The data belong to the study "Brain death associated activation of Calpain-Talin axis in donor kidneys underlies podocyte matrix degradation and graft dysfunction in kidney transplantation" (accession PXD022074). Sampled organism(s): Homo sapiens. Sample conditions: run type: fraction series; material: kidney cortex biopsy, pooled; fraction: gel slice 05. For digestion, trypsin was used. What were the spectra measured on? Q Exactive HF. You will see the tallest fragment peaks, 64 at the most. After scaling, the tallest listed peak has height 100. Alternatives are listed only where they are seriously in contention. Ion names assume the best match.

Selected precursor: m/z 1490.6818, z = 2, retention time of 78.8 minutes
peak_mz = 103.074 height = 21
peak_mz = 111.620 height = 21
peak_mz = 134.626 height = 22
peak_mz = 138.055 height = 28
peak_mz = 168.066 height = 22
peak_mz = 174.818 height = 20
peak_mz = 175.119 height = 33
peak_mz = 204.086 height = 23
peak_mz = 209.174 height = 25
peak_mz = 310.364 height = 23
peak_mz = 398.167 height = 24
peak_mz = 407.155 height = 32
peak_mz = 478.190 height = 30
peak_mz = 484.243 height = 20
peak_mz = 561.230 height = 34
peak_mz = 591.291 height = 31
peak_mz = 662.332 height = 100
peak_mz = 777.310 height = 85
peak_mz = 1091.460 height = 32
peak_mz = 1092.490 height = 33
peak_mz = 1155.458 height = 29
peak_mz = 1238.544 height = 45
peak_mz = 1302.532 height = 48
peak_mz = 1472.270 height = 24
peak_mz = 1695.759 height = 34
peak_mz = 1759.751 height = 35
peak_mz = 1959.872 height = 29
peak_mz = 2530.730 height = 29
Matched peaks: y1 = 175.119; y5 = 591.291; y6 = 662.332; y11 = 1155.458; y12 = 1302.532; y16 = 1759.751; y18 = 1959.872; b3 = 407.155; b4 = 478.190; y12-CH4SO = 1238.544; y16-CH4SO = 1695.759; b5-H2O = 561.230; b7-H2O = 777.310
Peptide candidates:
* YDQATDTILTVTENIFSSM(+15.99)GDAGEMVR 90%
Modified residues: oxidation on M19; Error: +0.4 ppm; Share of listed intensity explained: 61%; Bond coverage: 9 of 26